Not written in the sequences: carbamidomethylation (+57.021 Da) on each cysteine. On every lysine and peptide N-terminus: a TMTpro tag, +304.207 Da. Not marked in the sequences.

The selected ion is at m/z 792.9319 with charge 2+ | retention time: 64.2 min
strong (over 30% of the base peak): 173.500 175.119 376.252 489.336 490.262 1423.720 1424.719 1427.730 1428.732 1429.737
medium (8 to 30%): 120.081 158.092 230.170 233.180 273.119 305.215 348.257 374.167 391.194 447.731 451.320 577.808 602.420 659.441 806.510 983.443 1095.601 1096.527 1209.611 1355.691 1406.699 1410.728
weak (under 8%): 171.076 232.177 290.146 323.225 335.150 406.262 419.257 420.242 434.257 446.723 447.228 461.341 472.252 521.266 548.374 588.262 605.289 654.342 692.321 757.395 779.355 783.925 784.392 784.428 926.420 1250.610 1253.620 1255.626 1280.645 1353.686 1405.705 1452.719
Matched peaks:
  175.119 y(1)
  490.262 y(4)
  376.252 b(1)
  489.336 b(2)
  983.443 y(9)
  602.420 b(3)
  659.441 b(4)
  1209.611 y(11)
  305.215 tag ion
  1096.527 y(10)
  348.257 a(1)
  1095.601 b(8)
  120.081 F immonium
  158.092 y(1)-NH3
  391.194 y(3)
  806.510 b(5)
  273.119 y(2)-NH3
  374.167 y(3)-NH3
  779.355 y(7)
  926.420 y(8)
  692.321 y(6)
  472.252 y(4)-H2O
  784.428 prec-H2O^2+i
  461.341 a(2)
  605.289 y(5)
  290.146 y(2)
  588.262 y(5)-NH3
  783.925 prec-H2O^2
Best match: ALLGFSSDVTDR [high, 99%]
Molecular formula: C63[13C]7H114N16[15N]2O23; Monoisotopic mass: 1583.8480 Da; Error: +0.8 ppm; Intensity explained: 54%; Bond coverage: 11 of 11; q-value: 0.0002

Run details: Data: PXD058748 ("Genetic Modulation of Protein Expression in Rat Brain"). The sample was taken from Rattus norvegicus. Recorded for this sample: material: whole brain. Digestion: trypsin. Note that the data were acquired on Orbitrap Fusion with HCD fragmentation.